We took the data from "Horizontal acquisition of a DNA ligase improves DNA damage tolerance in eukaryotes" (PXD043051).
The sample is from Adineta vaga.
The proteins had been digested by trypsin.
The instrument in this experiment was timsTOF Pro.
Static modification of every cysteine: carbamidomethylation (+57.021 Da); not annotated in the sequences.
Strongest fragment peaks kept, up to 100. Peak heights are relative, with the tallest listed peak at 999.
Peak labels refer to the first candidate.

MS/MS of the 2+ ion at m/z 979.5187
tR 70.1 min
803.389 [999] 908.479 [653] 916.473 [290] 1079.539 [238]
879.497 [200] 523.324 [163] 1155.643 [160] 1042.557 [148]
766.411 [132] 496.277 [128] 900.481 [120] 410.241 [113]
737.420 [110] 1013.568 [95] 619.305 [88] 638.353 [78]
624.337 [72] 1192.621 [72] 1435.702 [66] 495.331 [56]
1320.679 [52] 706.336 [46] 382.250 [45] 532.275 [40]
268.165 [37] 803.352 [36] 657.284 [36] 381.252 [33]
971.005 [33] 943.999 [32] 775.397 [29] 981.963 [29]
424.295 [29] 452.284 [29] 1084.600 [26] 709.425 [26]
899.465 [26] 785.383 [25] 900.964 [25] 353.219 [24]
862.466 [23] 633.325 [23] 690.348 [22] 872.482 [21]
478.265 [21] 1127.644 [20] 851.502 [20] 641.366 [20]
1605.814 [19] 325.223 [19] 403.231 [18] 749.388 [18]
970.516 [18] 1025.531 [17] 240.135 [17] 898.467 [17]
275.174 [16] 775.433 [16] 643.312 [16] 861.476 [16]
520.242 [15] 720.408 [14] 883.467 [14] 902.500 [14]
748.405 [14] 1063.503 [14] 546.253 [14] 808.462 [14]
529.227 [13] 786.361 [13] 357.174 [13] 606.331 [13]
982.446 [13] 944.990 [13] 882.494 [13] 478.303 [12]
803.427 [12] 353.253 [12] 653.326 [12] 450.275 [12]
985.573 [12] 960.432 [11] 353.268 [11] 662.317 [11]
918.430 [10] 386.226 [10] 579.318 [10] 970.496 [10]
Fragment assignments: b3 240.135, PIG internal 268.165, y2 275.174, a4 325.223, b4 353.219, PIGI internal 381.252, y3 403.231, b5 410.241, a6 495.331, PIGID internal 496.277, DQLY internal 520.242, b6 523.324, PSSEQ internal 529.227, y4 532.275, y5 619.305, PIGIDQ internal 624.337, b7 638.353, PSSEQQ internal 657.284, y6 706.336, b8-H2O 748.405, b8-NH3 749.388, b8 766.411, y7-H2O 785.383, y7-NH3 786.361, y7 803.389, a9 851.502, b9-H2O 861.476, b9-NH3 862.466, b9 879.497, y8-H2O 898.467, y16++ 908.479, y8 916.473, y17++ 943.999, precursor-H2O++ 970.516, precursor-NH3++ 971.005, b10-NH3 1025.531, b10 1042.557, y9 1079.539, a11 1127.644, b11 1155.643, y10 1192.621, y11 1320.679, y12 1435.702, y14 1605.814
Proposed peptides:
1. AAPIGIDQLYLPSSEQQK | secure
Mods: none
Precursor neutral mass: 1957.023 Da
Order not fixed by the main ion series: Q17-K18